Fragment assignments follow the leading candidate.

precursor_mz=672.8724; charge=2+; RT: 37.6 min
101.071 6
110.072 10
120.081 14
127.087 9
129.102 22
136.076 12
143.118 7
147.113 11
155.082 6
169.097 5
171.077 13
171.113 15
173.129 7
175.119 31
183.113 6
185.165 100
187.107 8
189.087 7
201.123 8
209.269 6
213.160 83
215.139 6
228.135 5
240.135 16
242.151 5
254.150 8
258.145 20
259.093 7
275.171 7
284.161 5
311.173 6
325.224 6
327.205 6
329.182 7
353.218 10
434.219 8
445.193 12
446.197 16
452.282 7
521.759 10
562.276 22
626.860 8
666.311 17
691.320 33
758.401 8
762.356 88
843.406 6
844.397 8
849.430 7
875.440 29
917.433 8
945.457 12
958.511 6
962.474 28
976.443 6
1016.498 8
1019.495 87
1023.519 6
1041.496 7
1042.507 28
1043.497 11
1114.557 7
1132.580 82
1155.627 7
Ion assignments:
| m/z | ion |
|---|---|
| 175.119 | y1 |
| 434.219 | y3 |
| 562.276 | y4 |
| 691.320 | y5 |
| 762.356 | y6 |
| 875.440 | y7 |
| 962.474 | y8 |
| 1019.495 | y9 |
| 1132.580 | y10 |
| 213.160 | b2 |
| 185.165 | a2 |
| 143.118 | int LG-CO |
| 171.113 | int LG |
| 173.129 | int SI-CO |
| 183.113 | int SI-H2O |
| 201.123 | int SI |
| 240.135 | int LGS-H2O |
| 258.145 | int LGS |
| 329.182 | int GSIA |
| 101.071 | immonium Q |
Peptide: LVLGSIAEQC[Carbamidomethyl]VR, 99%
Share of listed intensity explained: 63%; Bonds covered: 9 of 11; Observed mass: 1343.730 Da

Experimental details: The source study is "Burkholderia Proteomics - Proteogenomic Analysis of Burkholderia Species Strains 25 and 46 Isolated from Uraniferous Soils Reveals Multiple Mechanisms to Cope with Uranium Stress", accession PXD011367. Source species: Burkholderia sp. H5.7(2011). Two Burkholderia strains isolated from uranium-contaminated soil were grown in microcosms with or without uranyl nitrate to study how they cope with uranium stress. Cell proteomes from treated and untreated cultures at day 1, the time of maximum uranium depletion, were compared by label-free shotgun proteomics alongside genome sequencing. The sample: strain: SRS-46; genome: SAMN08567954; material: cells; treatment: untreated (no uranium); dose: 0 µM uranium; time: 1 day; medium: 4 M medium with 0.04% yeast extract. Protease used: trypsin. The measurements were made on Q Exactive.